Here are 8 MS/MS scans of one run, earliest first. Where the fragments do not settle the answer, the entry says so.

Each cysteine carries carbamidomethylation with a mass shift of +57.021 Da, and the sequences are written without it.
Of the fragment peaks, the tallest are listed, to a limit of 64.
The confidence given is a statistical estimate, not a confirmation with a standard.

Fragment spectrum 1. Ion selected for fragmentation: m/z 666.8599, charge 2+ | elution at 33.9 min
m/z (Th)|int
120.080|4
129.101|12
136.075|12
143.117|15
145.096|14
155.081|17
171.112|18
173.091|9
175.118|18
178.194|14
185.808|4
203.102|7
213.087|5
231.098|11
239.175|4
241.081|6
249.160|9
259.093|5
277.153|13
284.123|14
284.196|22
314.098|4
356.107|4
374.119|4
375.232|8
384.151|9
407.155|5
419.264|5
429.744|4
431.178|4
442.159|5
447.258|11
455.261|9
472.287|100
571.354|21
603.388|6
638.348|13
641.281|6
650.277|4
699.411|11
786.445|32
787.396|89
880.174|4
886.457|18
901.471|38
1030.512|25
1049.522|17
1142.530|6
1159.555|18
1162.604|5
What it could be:
#1 AVLYVPGNDEKK | 0.90
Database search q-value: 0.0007
Protein's organism: Homo sapiens
Annotated peaks:
mz,ion
787.396,y7
284.196,b3
886.457,y8
171.112,b2
1049.522,y9
143.117,a2
136.075,imm Y
129.101,y1-H2O
447.258,b4
384.151,int PGND
641.281,int PGNDEK
419.264,a4
1162.604,y10
Probably co-isolated: ATEEDSQVPSIR, charge 2, m/z 666.33; its peaks: b2 173.091, y1 175.118, y3 375.232, b4 431.178, y4 472.287, y5 571.354, y6 699.411, y7 786.445, y8 901.471, y9 1030.512, y10 1159.555

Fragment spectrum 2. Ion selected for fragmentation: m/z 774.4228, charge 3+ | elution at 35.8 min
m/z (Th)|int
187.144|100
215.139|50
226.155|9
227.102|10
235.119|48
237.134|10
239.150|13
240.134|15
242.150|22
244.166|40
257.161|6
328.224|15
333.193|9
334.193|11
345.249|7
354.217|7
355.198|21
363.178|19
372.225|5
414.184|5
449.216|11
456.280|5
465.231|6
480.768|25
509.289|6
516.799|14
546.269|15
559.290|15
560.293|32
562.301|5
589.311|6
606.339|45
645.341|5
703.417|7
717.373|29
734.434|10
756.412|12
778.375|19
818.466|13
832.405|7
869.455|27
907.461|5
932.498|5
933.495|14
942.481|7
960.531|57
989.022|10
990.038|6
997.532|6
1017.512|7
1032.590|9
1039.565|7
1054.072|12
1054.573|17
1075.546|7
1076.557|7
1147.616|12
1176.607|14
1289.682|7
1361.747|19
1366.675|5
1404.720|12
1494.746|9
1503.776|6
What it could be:
#1 TLLQKPHVDITDPEKPHQPK | 0.99
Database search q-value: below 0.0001
Protein's organism: Homo sapiens
Annotated peaks:
mz,ion
187.144,a2
960.531,y8
215.139,b2
235.119,int PH
606.339,y5
244.166,y2
717.373,int PEKPHQ
869.455,y15²⁺
480.768,y8²⁺
242.150,int LQ
355.198,y3-NH3
363.178,int PHQ
1361.747,b12
1054.573,y18²⁺ isotope
328.224,b3
516.799,b9²⁺
933.495,y16²⁺
1176.607,y10
1054.072,y18²⁺
1404.720,y12
449.216,int PHVD
227.102,int PE
989.022,y17-NH3²⁺
237.134,int HV
734.434,y6
1032.590,b9
226.155,y2-H2O
354.217,y3-H2O
1039.565,b18²⁺
1076.557,y9 isotope
1289.682,y11
1075.546,y9
589.311,y5-NH3
509.289,y4
1503.776,y13
257.161,int QK
997.532,y17²⁺
562.301,int PHVDI
645.341,y11²⁺
372.225,y3
456.280,b4

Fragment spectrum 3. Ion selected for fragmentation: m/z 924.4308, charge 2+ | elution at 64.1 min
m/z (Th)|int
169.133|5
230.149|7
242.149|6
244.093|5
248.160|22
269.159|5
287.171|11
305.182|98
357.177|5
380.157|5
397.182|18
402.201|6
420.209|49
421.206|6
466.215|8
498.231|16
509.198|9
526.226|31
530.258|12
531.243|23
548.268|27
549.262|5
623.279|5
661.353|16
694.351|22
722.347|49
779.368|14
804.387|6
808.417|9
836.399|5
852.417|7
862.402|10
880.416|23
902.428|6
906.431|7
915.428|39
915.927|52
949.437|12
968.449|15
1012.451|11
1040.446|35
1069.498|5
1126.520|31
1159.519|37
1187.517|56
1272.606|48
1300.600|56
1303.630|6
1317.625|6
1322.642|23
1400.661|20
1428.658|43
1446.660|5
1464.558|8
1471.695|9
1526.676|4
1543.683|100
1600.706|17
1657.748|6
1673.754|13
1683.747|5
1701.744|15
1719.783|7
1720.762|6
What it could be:
#1 [-17.0265]-QEREPVGTCFLQDGTK | 0.99
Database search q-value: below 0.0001
Protein's organism: Homo sapiens
Annotated peaks:
mz,ion
1543.683,b13
305.182,y3
1187.517,b10
1300.600,b11
915.927,precursor-NH3²⁺
722.347,b6
420.209,y4
1272.606,a11
1428.658,b12
915.428,precursor-H2O²⁺
1159.519,a10
1040.446,b9
526.226,b4
1126.520,y10
548.268,y5
531.243,y5-NH3
1322.642,y12
880.416,b8
248.160,y2
694.351,a6
1400.661,a12
397.182,b3
1600.706,b14
661.353,y6
498.231,a4
968.449,y8
1701.744,b15
779.368,b7
1673.754,a15
530.258,y5-H2O
1012.451,a9
287.171,y3-H2O
862.402,b8-H2O
509.198,b4-NH3
808.417,y7
230.149,y2-H2O
852.417,a8
242.149,int LQ
402.201,y4-H2O
380.157,b3-NH3
244.093,int QD
1069.498,y9
1683.747,b15-H2O
623.279,b5
357.177,int LQD

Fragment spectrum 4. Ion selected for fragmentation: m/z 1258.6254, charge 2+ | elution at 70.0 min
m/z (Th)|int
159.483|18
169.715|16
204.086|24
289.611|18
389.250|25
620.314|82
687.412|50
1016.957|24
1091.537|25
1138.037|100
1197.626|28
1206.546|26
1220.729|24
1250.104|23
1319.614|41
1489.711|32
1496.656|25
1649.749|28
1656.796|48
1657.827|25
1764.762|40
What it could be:
#1 KIPSLNVDCAVLDCEDGVAANKK | 0.90
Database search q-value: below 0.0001
Protein's organism: Homo sapiens
Annotated peaks:
mz,ion
1138.037,y21²⁺
687.412,y7
1319.614,y12
1764.762,y16
1489.711,y14
1649.749,y15
1197.626,b11
1206.546,y11
389.250,y3
1250.104,precursor-NH3²⁺

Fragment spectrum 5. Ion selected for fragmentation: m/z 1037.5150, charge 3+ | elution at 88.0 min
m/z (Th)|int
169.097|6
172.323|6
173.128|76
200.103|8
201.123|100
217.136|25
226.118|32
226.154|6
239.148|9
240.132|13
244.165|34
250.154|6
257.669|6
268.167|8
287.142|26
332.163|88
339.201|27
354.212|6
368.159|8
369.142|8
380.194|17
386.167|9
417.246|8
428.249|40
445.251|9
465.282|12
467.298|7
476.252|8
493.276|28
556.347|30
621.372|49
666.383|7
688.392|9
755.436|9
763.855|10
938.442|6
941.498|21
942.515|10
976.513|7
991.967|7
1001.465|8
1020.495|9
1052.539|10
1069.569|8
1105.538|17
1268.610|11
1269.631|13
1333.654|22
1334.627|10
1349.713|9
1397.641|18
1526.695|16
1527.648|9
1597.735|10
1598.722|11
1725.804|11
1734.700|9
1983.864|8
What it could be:
#1 TVMIPGPQLKPEEEYEEAQGEAQKPQLA | 0.90
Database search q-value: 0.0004
Protein's organism: Homo sapiens
Annotated peaks:
mz,ion
201.123,b2
332.163,b3
173.128,a2
621.372,int PGPQLK
428.249,y4
226.118,int PQ
556.347,y5
493.276,int PGPQL
339.201,int PQL
1333.654,y24²⁺
941.498,y9
1105.538,b20-NH3²⁺
380.194,int PGPQ
1269.631,y12
1052.539,y10-NH3
386.167,int EAQG
755.436,y7
445.251,b4
268.167,int IPG
200.103,int AQ
1069.569,y10
467.298,int PQLK
354.212,int QKP
226.154,int KP

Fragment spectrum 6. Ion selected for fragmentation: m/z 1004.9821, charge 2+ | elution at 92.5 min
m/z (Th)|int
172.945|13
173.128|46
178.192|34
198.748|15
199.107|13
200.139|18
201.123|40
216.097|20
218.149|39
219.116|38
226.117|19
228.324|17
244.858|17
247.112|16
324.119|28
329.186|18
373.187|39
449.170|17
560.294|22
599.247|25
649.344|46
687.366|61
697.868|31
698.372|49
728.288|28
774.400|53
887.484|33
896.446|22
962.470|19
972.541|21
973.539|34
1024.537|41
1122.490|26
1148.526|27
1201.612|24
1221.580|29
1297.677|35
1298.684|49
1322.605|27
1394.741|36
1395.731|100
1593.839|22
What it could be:
#1 [-17.0265]-QDPFQESGLHLSPTAAEAK | 0.90
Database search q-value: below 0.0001
Protein's organism: Homo sapiens
Annotated peaks:
mz,ion
687.366,y7
774.400,y8
1024.537,y10
201.123,y2-NH3
373.187,int PFQ
218.149,y2
887.484,y9
728.288,b6
324.119,b3
1322.605,b12
1122.490,b10
599.247,b5
200.139,y2-H2O
329.186,y3-H2O

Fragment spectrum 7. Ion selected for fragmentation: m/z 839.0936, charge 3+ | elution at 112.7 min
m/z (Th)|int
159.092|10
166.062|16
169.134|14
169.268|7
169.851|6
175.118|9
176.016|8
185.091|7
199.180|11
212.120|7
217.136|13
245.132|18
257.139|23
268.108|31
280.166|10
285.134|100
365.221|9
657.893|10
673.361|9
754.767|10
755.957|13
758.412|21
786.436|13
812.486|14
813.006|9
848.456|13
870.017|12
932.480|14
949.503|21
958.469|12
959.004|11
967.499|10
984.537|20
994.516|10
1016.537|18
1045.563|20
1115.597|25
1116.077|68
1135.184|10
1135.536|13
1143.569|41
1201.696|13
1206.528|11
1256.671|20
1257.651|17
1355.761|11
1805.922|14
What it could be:
#1 FHPSIQSFTDVIGHYISGERPK | 0.90
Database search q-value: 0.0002
Protein's organism: Homo sapiens
Annotated peaks:
mz,ion
285.134,b2
1116.077,y20²⁺
1143.569,y10
257.139,a2
949.503,y8
1256.671,y11
1805.922,y16
932.480,y8-NH3
786.436,y7
958.469,y17-H2O²⁺
1355.761,y12
967.499,y17²⁺
673.361,y6
185.091,int PS

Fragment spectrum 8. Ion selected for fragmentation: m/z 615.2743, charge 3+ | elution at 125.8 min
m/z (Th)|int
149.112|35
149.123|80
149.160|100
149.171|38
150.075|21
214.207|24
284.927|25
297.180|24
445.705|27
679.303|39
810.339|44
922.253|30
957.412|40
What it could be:
#1 ESQNVESIFMCLACR | 0.60
Annotated peaks:
mz,ion
810.339,y6
957.412,y7
679.303,y5

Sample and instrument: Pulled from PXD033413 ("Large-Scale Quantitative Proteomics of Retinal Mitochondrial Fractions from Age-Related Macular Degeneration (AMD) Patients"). Organism(s): Homo sapiens. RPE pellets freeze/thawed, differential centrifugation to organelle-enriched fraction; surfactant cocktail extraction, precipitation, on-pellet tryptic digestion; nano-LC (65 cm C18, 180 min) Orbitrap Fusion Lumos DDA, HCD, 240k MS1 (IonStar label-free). Conditions of this sample: material: retinal pigment epithelium, organelle-enriched fraction; clinical group: no AMD (Minnesota Grading System stage 1). enzyme=trypsin. Acquisition instrument: Orbitrap Fusion Lumos.